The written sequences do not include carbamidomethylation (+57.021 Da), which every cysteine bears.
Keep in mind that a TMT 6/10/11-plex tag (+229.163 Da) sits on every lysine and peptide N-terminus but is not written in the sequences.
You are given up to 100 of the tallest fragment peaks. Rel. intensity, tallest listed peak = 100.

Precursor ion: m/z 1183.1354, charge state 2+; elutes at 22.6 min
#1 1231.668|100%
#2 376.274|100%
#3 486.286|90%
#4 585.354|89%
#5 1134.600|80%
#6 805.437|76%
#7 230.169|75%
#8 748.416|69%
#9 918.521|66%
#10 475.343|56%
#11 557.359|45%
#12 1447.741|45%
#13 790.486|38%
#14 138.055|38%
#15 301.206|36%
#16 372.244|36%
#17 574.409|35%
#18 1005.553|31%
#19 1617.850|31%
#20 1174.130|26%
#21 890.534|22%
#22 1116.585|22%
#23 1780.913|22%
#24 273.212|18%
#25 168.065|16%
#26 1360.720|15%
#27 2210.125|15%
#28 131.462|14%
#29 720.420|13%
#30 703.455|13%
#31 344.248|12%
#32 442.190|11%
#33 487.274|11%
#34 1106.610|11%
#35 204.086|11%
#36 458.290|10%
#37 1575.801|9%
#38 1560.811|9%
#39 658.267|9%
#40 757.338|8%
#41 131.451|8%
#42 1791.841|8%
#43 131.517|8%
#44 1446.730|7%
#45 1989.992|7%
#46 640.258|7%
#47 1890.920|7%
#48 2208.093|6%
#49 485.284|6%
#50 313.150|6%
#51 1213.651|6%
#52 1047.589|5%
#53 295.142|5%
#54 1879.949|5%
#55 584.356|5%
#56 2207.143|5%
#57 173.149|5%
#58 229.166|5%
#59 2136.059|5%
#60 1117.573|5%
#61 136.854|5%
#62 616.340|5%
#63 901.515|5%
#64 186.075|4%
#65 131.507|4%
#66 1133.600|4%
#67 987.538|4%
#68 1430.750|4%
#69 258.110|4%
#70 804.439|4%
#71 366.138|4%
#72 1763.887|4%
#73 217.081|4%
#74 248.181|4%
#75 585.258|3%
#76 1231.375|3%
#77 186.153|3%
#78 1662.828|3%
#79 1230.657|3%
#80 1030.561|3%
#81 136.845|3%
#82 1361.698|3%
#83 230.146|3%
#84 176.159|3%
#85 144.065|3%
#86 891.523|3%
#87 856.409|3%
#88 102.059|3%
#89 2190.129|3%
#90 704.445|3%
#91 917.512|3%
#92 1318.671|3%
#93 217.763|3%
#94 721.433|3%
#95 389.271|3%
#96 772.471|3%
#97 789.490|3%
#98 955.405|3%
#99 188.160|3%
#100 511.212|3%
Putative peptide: AANVYGISEPSQESEVVK
Confidence: 0.99
Mods: only the fixed ones
Molecular formula: C98[13C]8H171N23[15N]2O35
Monoisotopic mass: 2364.2579 Da
Error: -0.7 ppm
Explained intensity: 75%
Cleavages seen: 16 of 17
Observed mass: 2364.256 Da
Residues the ladder does not order: P10-S11
Annotated peaks: y1+ 376.274; y2+ 475.343; y3+ 574.409; y4+ 703.455; y5+ 790.486; y7+ 1047.589; y9++ 616.340; y10+ 1360.720; y11+ 1447.741; y12+ 1560.811; y13+ 1617.850; y14+ 1780.913; b1+ 301.206; b2+ 372.244; b3+ 486.286; b4+ 585.354; b5+ 748.416; b6+ 805.437; b7+ 918.521; b8+ 1005.553; b9+ 1134.600; b11+ 1318.671; b12+ 1446.730; b14+ 1662.828; b15+ 1791.841; b16+ 1890.920; b17+ 1989.992; y5-H2O+ 772.471; y7-NH3+ 1030.561; y14-NH3+ 1763.887; b8-H2O+ 987.538; b9-H2O+ 1116.585; b9-NH3+ 1117.573; b10-H2O+ 1213.651; a1+ 273.212; a2+ 344.248; a3+ 458.290; a4+ 557.359; a5+ 720.420; precursor-H2O++ 1174.130; int. SE 217.081; int. PSQ-H2O 295.142; int. PSQ 313.150; int. EPSQ 442.190; int. PSQESE 658.267; intact tag 230.169

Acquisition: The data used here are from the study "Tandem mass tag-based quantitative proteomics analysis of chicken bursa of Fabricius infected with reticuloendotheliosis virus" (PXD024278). Sample origin: Gallus gallus. The sample: strain: specific-pathogen-free chicken; material: bursa of Fabricius; fraction: 5. Proteolysis was carried out with trypsin. Fragmentation was carried out by HCD, with Q Exactive Plus as the instrument.